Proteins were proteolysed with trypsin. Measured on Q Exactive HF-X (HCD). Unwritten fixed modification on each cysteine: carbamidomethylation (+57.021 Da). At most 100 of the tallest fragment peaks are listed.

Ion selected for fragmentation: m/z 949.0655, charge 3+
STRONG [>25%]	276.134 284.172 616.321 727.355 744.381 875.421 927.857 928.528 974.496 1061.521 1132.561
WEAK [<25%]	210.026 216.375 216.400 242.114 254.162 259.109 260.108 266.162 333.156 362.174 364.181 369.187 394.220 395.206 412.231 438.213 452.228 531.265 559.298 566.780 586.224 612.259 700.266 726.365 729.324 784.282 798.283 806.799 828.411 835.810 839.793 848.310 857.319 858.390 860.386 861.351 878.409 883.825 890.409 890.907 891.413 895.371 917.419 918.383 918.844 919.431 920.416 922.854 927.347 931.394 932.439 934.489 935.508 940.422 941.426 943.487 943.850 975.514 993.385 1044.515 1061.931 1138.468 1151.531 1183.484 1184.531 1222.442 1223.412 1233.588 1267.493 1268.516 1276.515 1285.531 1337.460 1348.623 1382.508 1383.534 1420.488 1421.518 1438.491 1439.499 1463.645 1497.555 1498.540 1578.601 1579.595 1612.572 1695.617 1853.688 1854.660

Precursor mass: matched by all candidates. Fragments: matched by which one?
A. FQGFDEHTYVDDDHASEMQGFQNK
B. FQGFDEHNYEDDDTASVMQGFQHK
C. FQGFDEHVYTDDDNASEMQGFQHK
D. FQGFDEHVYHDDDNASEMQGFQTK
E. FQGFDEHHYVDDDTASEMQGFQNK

B fits best.

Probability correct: 99%
Annotated peaks: y(2)+ 284.172, y(3)+ 412.231, y(4)+ 559.298, y(5)+ 616.321, y(6)+ 744.381, y(7)+ 875.421, y(7)++ 438.213, y(8)+ 974.496, y(9)+ 1061.521, y(9)++ 531.265, y(10)+ 1132.561, y(10)++ 566.780, y(12)+ 1348.623, y(13)+ 1463.645, y(20)++ 1183.484, y(22)++ 1285.531, b(2)+ 276.134, b(3)+ 333.156, b(7)+ 861.351, b(9)+ 1138.468, b(10)+ 1267.493, b(12)+ 1497.555, b(13)+ 1612.572, b(13)++ 806.799, b(14)++ 857.319, y(2)-H2O+ 266.162, y(3)-H2O+ 394.220, y(3)-NH3+ 395.206, y(6)-NH3+ 727.355, y(6)-NH3++ 364.181, y(7)-NH3+ 858.390, y(22)-H2O++ 1276.515, b(2)-NH3+ 259.109, b(13)-NH3++ 798.283, b(14)-H2O+ 1695.617, b(14)-H2O++ 848.310, b(15)-H2O++ 883.825, b(16)-H2O+ 1853.688, b(16)-NH3+ 1854.660, b(16)-H2O++ 927.347, internal-MQ 260.108